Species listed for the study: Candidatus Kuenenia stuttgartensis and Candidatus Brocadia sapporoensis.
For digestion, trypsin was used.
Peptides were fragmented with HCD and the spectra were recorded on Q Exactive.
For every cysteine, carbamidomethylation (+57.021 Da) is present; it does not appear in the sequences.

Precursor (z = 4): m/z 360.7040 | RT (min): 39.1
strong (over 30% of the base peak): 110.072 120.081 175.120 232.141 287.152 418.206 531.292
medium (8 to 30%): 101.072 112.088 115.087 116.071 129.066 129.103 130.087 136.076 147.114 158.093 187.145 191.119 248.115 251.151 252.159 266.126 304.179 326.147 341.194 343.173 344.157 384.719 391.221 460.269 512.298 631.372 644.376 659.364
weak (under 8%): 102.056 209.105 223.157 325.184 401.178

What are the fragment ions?
| m/z | ion |
|---|---|
| 175.120 | y(1) |
| 418.206 | y(4) |
| 531.292 | y(5) |
| 644.376 | y(6) |
| 391.221 | y(7)^2+ |
| 304.179 | b(2) |
| 460.269 | b(4) |
| 659.364 | b(7) |
| 158.093 | y(1)-NH3 |
| 343.173 | y(3)-H2O |
| 344.157 | y(3)-NH3 |
| 401.178 | y(4)-NH3 |
| 287.152 | b(2)-NH3 |
| 631.372 | a(7) |
| 101.072 | internal GA-CO |
| 129.066 | internal GA |
| 209.105 | internal AH |
| 223.157 | internal HL-CO |
| 251.151 | internal HL |
| 266.126 | internal GAH |
| 102.056 | immonium E |
| 110.072 | immonium H |
| 112.088 | immonium R-NH3 |
| 120.081 | immonium F |

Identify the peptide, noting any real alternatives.
1. FRVGAGAHLLGGER | near certain